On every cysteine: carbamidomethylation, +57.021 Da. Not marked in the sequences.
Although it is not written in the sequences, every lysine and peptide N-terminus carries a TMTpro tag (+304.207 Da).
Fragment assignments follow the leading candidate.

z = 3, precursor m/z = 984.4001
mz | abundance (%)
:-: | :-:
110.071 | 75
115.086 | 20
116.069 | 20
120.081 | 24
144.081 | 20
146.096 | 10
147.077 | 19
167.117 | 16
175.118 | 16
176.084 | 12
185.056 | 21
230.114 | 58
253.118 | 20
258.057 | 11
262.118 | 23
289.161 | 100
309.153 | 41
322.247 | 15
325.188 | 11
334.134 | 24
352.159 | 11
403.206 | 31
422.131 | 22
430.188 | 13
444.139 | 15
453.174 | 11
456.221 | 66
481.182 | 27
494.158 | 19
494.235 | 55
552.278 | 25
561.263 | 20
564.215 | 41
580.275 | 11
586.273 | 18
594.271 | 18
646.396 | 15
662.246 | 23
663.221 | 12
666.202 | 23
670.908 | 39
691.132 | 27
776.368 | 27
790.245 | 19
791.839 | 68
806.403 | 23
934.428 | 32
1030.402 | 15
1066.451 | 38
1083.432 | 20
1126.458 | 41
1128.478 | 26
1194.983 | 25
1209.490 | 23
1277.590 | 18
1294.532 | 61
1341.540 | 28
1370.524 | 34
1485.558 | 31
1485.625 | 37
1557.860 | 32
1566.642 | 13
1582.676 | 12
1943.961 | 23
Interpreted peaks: 175.118 (y1 +R), 289.161 (y2 +N), 564.215 (y4 +CD), 1030.402 (y8), 1485.625 (y12), 1582.676 (y13 +P), 791.839 (y13++), 580.275 (b2 +DC), 934.428 (b5 +PQE), 1209.490 (b7 +CD), 552.278 (a2), 309.153 (internal PPN), 456.221 (internal PPNF), 790.245 (internal PQECDC), 120.081 (imm(F))
Sequence: DCPQECDCPPNFPTAMYCDNR
Chance of being right: 90%
Other candidates: none close
Molecular formula: C114[13C]7H180N32[15N]2O42S5 | Theoretical neutral mass: 2950.1773 Da | Matched intensity: 30% | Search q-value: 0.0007 | Protein match: Fibromodulin (FMOD, Q06828) | Location: 75-95 | Protein's organism: Homo sapiens | Neutral mass: 2950.178 Da | Residues whose order the peaks leave open: D1-C2, P3-E5, C6-D7, P10-P13, T14-Y17, C18-D19

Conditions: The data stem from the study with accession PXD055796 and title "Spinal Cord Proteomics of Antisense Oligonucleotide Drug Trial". The sample was taken from Homo sapiens. Recorded for this sample: run type: fraction series; material: spinal cord tissue; extract: high-pH reversed-phase peptide fraction; fraction: 54. Proteins were subjected to digestion with trypsin. For these measurements the instrument was Orbitrap Astral and fragmentation was done by HCD.